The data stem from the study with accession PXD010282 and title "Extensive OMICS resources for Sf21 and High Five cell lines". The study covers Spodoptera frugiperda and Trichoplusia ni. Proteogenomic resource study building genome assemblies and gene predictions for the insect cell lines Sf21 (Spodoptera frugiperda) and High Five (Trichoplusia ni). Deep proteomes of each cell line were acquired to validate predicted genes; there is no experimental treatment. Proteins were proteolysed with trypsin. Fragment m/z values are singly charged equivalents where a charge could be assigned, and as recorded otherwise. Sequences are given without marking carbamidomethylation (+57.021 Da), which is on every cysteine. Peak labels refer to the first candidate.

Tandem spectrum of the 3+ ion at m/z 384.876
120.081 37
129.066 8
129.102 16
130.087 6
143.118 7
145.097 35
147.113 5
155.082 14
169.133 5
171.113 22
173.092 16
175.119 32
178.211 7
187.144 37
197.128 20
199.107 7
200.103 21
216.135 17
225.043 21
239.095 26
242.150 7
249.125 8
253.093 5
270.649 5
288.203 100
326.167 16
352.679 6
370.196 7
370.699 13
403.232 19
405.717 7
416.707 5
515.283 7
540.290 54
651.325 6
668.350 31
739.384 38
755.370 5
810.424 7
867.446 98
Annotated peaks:
175.119  y1 +R
288.203  y2 +L
403.232  y3 +D
540.290  y4 +H
270.649  y4(2+)
668.350  y5 +Q
739.384  y6 +A
370.196  y6(2+)
810.424  y7 +A
405.717  y7(2+)
867.446  y8 +G
173.092  b2 +AT
651.325  y5-NH3
326.167  y5-NH3(2+)
155.082  b2-H2O
145.097  a2
129.066  internal-GA
143.118  internal-LG-CO
171.113  internal-LG
200.103  internal-AQ
242.150  internal-LGA
253.093  internal-HD
Top hit: ATLGAAQHDLR - 0.99
Theoretical neutral mass: 1151.6047 Da | Share of listed intensity explained: 69% | Cleavages seen: 9 of 10 | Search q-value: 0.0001 | Protein: Translation initiation factor eIF2B subunit beta (LOC113492244, A0A7E5VAX0) | Protein positions: 123-133